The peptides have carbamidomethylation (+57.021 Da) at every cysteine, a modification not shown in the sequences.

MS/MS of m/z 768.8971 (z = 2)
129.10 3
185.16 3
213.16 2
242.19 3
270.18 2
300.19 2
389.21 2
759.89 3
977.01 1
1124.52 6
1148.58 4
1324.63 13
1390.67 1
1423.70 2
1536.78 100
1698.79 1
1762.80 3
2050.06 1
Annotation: 1536.78 [precursor], 1324.63 [y13], 1124.52 [y11], 1148.58 [b11], 185.16 [a2], 759.89 [precursor-H2O++], 129.10 [y1-H2O], 1423.70 [y14], 389.21 [y4], 300.19 [b3], 213.16 [b2], 1390.67 [b14]
Suggested sequence: LVSIGAEEIVDGNAK with a sodium ion in place of a proton (+21.982 Da) (unlocalised), 40%
Precursor neutral mass: 1535.780 Da

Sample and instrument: Sample from Mus musculus. Short-term expanded CD4+ T cells were lysed in n-dodecyl-β-maltoside buffer. Affinity purification was on Strep-Tactin beads with D-biotin elution, then tryptic digestion. Analysis was on an Orbitrap Fusion Lumos using DDA HCD for the spectral library and SWATH-MS for quantification. Sample conditions: material: CD4+ effector T cells; extract: Strep-Tactin affinity purification of PD-1 complexes. Digestion was done with trypsin. MS instrument: Orbitrap Fusion Lumos. Charge deconvolution was applied to those fragments whose charge was readable.